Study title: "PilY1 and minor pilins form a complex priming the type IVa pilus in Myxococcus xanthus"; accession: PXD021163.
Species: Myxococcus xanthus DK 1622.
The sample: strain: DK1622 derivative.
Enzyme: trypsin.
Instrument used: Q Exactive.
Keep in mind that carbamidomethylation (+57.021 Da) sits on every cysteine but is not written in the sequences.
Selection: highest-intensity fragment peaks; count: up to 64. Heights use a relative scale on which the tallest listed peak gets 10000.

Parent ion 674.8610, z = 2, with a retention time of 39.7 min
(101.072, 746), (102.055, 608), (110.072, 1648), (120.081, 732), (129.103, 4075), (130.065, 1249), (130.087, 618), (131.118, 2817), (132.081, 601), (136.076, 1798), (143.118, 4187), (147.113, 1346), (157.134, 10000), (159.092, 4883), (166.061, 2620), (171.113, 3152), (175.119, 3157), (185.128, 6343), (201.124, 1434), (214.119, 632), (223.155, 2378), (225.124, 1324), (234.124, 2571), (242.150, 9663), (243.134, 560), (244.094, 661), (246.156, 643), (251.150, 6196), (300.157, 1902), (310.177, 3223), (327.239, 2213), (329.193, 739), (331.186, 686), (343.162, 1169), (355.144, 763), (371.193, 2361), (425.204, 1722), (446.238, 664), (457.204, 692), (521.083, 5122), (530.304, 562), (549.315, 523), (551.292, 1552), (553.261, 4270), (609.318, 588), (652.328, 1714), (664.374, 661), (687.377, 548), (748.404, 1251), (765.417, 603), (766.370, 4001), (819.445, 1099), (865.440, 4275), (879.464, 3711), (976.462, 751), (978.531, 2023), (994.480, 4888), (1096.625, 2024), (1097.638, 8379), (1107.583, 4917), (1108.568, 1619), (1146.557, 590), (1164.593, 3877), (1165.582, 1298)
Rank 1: ALGLEVNVGADYK (99%)
Elemental formula: C60H97N15O20
Calculated mass: 1347.7034 Da
Share of listed intensity explained: 50%
Bond coverage: 10 of 12
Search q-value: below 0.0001
Source protein: TIGR04551 family protein (MXAN_5931, Q1CZV5)
Position in protein: 614-626
Species: Myxococcus xanthus
Neutral mass: 1347.707 Da
Residues whose order the peaks leave open: A1-L2, G9-A10
Fragment ions: 157.134 (a2), 242.150 (b3), 185.128 (b2), 994.480 (y9), 865.440 (y8), 553.261 (y5), 143.118 (int(LG-CO)), 129.103 (y1-H2O), 766.370 (y7), 1164.593 (y11), 310.177 (y2), 171.113 (int(LG)), 300.157 (int(GLE)), 136.076 (imm. Y), 425.204 (y3), 652.328 (y6), 147.113 (y1), 225.124 (int(LE-H2O)), 343.162 (int(EVN)), 976.462 (y9-H2O), 244.094 (int(GAD)), 214.119 (int(VN)), 130.087 (y1-NH3), 102.055 (imm. E), 243.134 (int(LE))